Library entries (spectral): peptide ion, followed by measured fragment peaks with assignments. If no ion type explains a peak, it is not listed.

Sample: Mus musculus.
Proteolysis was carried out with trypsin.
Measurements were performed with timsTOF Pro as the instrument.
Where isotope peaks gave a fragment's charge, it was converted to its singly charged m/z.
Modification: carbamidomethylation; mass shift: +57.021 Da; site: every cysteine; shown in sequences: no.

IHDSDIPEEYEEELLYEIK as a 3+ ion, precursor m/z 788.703
389.237;7 (y3+),
552.298;29 (y4+),
568.234;29 (b5+),
648.249;9 (int. PEEYE),
653.325;10 (a6+),
665.385;27 (y5+),
681.317;100 (b6+),
777.288;5 (int. PEEYEE),
778.469;20 (y6+),
850.369;4 (b14++),
907.516;12 (y7+),
1036.455;34 (b9+),
1036.555;23 (y8+),
1147.586;6 (y9-H2O+),
1165.598;16 (y9+),
1199.534;6 (b10+),
1457.599;7 (b12+),
1586.651;12 (b13+),
1683.793;22 (y13+)
Estimated confidence: 0.99

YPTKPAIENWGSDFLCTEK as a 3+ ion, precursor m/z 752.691
386.226;9 (b7++),
499.256;8 (b9-NH3++),
537.235;19 (y4+),
620.807;9 (b11-NH3++),
650.330;13 (y5+),
658.353;10 (b6+),
711.343;9 (int. PAIENW),
771.433;15 (b7+),
797.382;12 (y6+),
900.477;29 (b8+),
912.414;12 (y7+),
999.449;29 (y8+),
1014.525;10 (b9+),
1038.489;27 (y18-NH3++),
1056.469;100 (y9+),
1242.557;12 (y10+)
Estimated confidence: 0.99